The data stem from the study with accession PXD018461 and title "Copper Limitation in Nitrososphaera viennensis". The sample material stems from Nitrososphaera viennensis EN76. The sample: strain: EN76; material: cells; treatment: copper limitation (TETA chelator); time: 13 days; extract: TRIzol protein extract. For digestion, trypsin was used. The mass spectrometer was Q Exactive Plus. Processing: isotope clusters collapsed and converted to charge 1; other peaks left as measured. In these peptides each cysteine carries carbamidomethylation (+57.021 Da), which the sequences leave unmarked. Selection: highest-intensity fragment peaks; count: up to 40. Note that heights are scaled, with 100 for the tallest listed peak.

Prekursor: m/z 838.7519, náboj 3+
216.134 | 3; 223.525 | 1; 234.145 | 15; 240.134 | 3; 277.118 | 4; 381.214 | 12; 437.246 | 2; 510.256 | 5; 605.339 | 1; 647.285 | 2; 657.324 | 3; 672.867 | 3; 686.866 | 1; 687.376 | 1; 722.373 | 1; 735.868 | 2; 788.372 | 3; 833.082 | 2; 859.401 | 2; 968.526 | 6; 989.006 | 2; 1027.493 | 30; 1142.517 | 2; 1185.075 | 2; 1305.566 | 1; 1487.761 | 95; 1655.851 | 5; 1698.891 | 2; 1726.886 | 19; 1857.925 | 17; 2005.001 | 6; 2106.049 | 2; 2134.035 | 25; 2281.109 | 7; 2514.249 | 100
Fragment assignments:
234.145: y2+ +SK
381.214: y3+ +F
510.256: y4+ +E
657.324: y5+ +F
859.401: y7+ +AM
1027.493: y9+ +PA
1142.517: y10+ +D
968.526: b8+
605.339: b11++ +LGA
686.866: b12++ +Y
1487.761: b13+ +D
1655.851: b15+ +PA
1726.886: b16+ +A
1857.925: b17+ +M
2005.001: b18+ +F
2134.035: b19+ +E
2281.109: b20+ +F
216.134: y2-H2O+
735.868: b13-NH3++
1698.891: a16+
2106.049: a19+
833.082: prec-NH3+++
2514.249: prec+
240.134: int. PAA
277.118: int. FE
647.285: int. PAAMFE
Peptide: RLRPTQSELGAYDPAAMFEFSK (highly likely)
Error: -1.4 ppm | Explained intensity: 96% | Cleavages seen: 10 of 21 | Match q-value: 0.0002 | Taxon: Nitrososphaera viennensis | Residues whose order the peaks leave open: R1-E8, L9-A11, P14-A15, S21-K22